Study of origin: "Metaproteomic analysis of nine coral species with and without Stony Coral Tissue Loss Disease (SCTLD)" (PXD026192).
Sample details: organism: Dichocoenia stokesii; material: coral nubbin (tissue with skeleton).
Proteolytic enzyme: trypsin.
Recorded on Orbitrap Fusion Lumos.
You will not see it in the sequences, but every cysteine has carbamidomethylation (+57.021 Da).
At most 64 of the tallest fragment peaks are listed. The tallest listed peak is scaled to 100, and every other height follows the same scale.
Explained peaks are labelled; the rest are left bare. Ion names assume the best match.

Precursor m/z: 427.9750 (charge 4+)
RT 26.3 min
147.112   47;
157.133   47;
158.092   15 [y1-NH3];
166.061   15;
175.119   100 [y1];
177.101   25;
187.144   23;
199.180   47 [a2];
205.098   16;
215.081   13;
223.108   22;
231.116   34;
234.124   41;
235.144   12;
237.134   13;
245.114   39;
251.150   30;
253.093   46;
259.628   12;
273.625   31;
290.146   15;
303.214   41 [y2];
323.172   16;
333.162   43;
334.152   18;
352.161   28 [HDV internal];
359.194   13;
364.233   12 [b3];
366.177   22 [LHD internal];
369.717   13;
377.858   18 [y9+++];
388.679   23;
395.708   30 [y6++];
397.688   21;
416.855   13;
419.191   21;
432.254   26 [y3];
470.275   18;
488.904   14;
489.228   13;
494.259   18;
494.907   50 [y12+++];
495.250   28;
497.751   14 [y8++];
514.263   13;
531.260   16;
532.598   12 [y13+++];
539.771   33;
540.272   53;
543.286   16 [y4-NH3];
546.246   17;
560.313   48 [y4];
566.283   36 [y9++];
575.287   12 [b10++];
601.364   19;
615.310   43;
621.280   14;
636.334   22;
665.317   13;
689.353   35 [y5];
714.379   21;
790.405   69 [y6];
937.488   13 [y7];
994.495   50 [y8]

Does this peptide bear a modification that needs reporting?
No, none to report.

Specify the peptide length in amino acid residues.
Residue count: 14.

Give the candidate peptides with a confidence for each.
1) ILHDVHGFTEQEKR - 99%

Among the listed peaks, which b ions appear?
b3 and b10.

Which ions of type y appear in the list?
y1, y2, y3, y4, y5, y6, y7, y8, y9, y12 and y13.

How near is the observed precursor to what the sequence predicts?
The calculated m/z comes out at 427.9746, for an error of +1.0 ppm.